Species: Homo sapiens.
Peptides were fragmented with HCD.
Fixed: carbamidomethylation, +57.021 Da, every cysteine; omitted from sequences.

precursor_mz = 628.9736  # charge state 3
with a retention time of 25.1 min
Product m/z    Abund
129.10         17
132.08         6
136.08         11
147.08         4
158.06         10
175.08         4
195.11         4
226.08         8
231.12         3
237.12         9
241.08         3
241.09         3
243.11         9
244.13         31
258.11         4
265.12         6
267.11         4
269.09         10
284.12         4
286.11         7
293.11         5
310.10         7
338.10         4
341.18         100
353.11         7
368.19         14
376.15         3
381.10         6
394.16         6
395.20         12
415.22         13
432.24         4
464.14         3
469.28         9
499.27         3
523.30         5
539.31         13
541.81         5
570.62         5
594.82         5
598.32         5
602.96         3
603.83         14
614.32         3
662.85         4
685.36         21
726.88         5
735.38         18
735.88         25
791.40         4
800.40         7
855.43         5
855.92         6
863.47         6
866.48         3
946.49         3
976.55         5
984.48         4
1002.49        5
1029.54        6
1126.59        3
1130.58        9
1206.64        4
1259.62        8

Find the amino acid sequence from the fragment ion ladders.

The precursor, m/z 628.9736 with charge state 3+, has neutral mass 1883.899 Da.

y series, C-terminal end first, starting from the mass of water plus a proton (19.018):
y1 147.08: +128.06 = Q
y2 244.13: +97.05 = P
y3 341.18: +97.05 = P
y4 469.28: +128.10 = K
y5 598.32: +129.04 = E
y6 735.38: +137.06 = H
y7 863.47: +128.09 = K
y8 976.55: +113.08 = L/I
y10 1206.64: +230.09 = a gap that could be E + T, or M + V
Gap from the last y ion to MH+: 678.27 = residues left unassigned

We read the b series from the N-terminus, starting from a proton (1.007):
b1 158.06: +157.05 = N with the terminal +43.01
b2 286.11: +128.05 = Q

From b 286.11, y 1206.64 and the neutral mass: 393.16 = residues left unassigned

From these steps alone: [Carbamyl]-NQ[393.16 Da][230.09 Da]LKHEKPPQ. Leu and Ile weigh the same, so both are written L.

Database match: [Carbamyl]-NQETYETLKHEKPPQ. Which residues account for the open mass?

ETY weighs 393.154, for the gap of 393.16.
ET weighs 230.090, for the gap of 230.09.
The peptide's calculated mass is 1883.901 Da.

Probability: 99%
Assignments: {"immonium Y": 136.08, "y1": 147.08, "b1": 158.06, "internal PP": 195.11, "internal TY-CO": 237.12, "y2": 244.13, "internal QE": 258.11, "internal TY": 265.12, "internal HE": 267.11, "b2-NH3": 269.09, "b2": 286.11, "internal YE": 293.11, "y3": 341.18, "y6²⁺": 368.19, "internal ETY-H2O": 376.15, "internal ETY": 394.16, "internal KHE": 395.20, "y7²⁺": 432.24, "y4": 469.28, "internal KHEK": 523.30, "y9²⁺": 539.31, "y10-H2O²⁺": 594.82, "y5": 598.32, "y10²⁺": 603.83, "y11²⁺": 685.36, "y12-H2O²⁺": 726.88, "y6": 735.38, "y12²⁺": 735.88, "y13-H2O²⁺": 791.40, "y13²⁺": 800.40, "y14-H2O²⁺": 855.43, "y14-NH3²⁺": 855.92, "y7": 863.47, "y8": 976.55, "y10": 1206.64}